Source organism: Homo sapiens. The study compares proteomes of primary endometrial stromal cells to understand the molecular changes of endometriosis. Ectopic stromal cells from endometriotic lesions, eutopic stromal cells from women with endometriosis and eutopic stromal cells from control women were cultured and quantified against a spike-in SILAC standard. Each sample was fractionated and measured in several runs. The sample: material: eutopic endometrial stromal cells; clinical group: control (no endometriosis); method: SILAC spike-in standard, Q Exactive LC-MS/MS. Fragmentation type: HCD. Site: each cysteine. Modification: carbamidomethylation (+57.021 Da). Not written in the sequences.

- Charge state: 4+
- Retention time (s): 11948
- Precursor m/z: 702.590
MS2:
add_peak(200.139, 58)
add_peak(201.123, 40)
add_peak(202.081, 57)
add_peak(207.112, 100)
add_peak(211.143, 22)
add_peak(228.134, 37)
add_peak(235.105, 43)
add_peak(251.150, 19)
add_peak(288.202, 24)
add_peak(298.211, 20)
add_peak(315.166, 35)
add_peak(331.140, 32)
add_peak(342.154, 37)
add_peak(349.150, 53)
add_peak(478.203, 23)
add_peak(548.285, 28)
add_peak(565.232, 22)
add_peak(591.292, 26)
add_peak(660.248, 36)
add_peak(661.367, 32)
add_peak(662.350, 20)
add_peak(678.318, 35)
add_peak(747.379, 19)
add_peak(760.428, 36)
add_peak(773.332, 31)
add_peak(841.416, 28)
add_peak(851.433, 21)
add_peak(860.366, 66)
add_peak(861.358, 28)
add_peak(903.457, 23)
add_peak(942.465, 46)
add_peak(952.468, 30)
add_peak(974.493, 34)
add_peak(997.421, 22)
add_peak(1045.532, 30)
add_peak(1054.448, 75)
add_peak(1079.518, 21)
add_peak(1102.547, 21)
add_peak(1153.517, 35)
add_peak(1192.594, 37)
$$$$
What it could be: {"FSNISPENHISLTNVVGHSLGCTWH isolated at M+1": "90%"}
Elemental formula: C123H184N36O38S | Calculated monoisotopic mass: 2805.3293 Da | Backbone bonds with an ion: 10 of 24 | Protein: Interferon-inducible double-stranded RNA-dependent protein kinase activator A (PRKRA, O75569) | Protein's organism: Homo sapiens | Neutral mass: 2806.331 Da (M+1 peak) | Residues the ladder does not order: F1-S2, I4-V15, C22-T23, W24-H25
Peak labels: 342.154 (y2), 660.248 (y5), 773.332 (y6), 860.366 (y7), 997.421 (y8), 1054.448 (y9), 1153.517 (y10), 235.105 (b2), 349.150 (b3), 1102.547 (b21(2+)), 331.140 (b3-H2O), 207.112 (a2), 315.166 (internal SNI), 478.203 (internal PENH), 678.318 (internal PENHIS)